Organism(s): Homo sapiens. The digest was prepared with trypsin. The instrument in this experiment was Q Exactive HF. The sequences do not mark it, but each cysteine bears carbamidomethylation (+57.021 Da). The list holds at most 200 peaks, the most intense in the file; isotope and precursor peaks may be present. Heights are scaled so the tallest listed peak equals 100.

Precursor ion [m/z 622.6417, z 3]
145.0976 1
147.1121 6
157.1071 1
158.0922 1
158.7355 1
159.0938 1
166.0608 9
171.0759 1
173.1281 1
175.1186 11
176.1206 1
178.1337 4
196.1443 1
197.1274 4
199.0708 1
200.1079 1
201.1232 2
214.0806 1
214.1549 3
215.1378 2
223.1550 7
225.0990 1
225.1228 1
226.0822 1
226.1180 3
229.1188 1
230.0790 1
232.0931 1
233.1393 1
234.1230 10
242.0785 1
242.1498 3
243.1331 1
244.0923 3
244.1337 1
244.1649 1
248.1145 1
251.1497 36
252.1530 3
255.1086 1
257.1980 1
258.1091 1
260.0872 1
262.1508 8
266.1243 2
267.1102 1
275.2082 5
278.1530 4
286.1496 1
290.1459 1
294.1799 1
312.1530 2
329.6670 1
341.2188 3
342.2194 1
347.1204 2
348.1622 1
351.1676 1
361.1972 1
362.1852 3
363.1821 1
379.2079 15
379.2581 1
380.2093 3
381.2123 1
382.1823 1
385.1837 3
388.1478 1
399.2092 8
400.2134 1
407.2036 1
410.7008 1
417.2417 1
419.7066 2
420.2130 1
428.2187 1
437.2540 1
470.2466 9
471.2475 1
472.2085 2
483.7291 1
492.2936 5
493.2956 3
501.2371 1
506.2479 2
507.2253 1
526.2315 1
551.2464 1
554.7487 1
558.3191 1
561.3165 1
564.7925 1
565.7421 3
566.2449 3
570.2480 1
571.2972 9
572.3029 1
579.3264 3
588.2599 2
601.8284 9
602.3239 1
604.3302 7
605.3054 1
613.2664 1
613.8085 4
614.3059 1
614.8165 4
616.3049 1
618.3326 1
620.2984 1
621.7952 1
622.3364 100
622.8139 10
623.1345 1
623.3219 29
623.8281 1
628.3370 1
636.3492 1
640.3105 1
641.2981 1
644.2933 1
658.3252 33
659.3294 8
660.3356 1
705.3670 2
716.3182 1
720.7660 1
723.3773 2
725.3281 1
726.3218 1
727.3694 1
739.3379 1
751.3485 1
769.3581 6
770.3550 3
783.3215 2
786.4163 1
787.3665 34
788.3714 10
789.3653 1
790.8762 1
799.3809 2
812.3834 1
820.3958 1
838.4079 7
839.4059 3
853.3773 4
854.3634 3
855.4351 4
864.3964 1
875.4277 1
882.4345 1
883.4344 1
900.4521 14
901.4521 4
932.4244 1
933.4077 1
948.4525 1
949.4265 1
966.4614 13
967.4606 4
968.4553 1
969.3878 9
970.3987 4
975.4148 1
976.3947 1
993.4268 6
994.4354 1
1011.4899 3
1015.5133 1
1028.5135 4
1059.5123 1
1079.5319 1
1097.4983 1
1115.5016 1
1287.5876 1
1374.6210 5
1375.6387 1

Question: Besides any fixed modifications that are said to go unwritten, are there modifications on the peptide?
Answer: No modifications to list.

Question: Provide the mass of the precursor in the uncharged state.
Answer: The calculation (m/z − 1.00728) × 3 returns 1864.903 Da.

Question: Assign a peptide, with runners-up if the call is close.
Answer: LHQLSGSDQLESTAHSR, firm

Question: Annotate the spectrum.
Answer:
y1-H2O 157.1071
y1-NH3 158.0922
internal-LS-CO 173.1281
y1 175.1186
y1 isotope 176.1206
y3 2+ 200.1079
internal-LS 201.1232
internal-SGS-H2O 214.0806
internal-QL-CO 214.1549
internal-LE-CO 215.1378
a2 223.1550
internal-HS 225.0990
internal-LE-H2O 225.1228
internal-SGS 232.0931
b2-H2O 233.1393
internal-GSD-H2O 242.0785
internal-QL 242.1498
internal-LE 243.1331
internal-DQ 244.0923
b2 251.1497
b2 isotope 252.1530
internal-GSD 260.0872
y2 262.1508
internal-HQ 266.1243
y5 2+ 286.1496
y6 2+ 329.6670
internal-SGSD 347.1204
b3-H2O 361.1972
b3-NH3 362.1852
b3 379.2079
b3 isotope 380.2093
b3 2nd isotope 381.2123
y3-NH3 382.1823
y7-H2O 2+ 385.1837
internal-GSDQ 388.1478
y3 399.2092
y3 isotope 400.2134
b8-H2O 2+ 410.7008
b8 2+ 419.7066
y4 470.2466
y4 isotope 471.2475
b9 2+ 483.7291
b4 492.2936
b4 isotope 493.2956
y9-NH3 2+ 506.2479
b5-H2O 561.3165
y5 571.2972
y5 isotope 572.3029
b5 579.3264
b6-H2O 618.3326
b6 636.3492
y6-H2O 640.3105
y6-NH3 641.2981
y12 2+ 644.2933
y6 658.3252
y6 isotope 659.3294
y6 2nd isotope 660.3356
b7-H2O 705.3670
b7 723.3773
y7-H2O 769.3581
y7-H2O isotope 770.3550
y7 787.3665
y7 isotope 788.3714
y15-H2O 2+ 799.3809
b8-H2O 820.3958
b8 838.4079
b8 isotope 839.4059
y8-H2O 882.4345
y8-H2O isotope 883.4344
y8 900.4521
y8 isotope 901.4521
b9-H2O 948.4525
b9-NH3 949.4265
b9 966.4614
b9 isotope 967.4606
b9 2nd isotope 968.4553
y9-NH3 1011.4899
y9 1028.5135
y12 1287.5876
y13 1374.6210